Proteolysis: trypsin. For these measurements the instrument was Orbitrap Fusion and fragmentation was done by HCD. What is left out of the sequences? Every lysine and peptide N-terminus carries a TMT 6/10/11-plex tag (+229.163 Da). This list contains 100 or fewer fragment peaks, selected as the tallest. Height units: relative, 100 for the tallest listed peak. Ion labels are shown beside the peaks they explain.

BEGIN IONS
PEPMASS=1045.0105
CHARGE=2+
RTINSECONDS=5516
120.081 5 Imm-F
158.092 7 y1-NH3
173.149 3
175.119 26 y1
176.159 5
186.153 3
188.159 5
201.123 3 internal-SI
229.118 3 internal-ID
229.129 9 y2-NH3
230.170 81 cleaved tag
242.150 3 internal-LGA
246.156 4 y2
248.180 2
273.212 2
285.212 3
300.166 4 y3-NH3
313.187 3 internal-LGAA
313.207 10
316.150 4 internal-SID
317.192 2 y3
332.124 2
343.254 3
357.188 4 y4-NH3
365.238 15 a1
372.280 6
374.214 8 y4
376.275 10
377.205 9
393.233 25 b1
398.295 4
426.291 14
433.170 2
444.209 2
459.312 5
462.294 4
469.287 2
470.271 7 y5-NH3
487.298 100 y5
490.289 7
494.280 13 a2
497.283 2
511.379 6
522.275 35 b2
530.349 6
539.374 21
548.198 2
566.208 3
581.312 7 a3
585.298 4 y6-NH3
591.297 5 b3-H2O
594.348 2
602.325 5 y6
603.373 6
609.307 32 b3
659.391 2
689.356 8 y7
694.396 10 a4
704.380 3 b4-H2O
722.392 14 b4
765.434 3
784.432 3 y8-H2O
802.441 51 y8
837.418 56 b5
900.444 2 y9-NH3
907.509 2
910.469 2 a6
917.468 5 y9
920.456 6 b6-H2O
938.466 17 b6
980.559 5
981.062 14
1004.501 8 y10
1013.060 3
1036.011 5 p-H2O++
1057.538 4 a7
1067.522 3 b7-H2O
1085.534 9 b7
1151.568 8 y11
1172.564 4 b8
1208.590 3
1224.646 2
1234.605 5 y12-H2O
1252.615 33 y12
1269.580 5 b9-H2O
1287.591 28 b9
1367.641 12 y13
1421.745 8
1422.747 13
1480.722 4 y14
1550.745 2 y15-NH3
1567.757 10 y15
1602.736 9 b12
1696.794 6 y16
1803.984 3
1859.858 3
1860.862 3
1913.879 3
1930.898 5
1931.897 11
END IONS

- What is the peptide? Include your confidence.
  YESIDTFSDISDLGAAR [90%]

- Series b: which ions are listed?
  b1, b2, b3, b4, b5, b6, b7, b8, b9 and b12.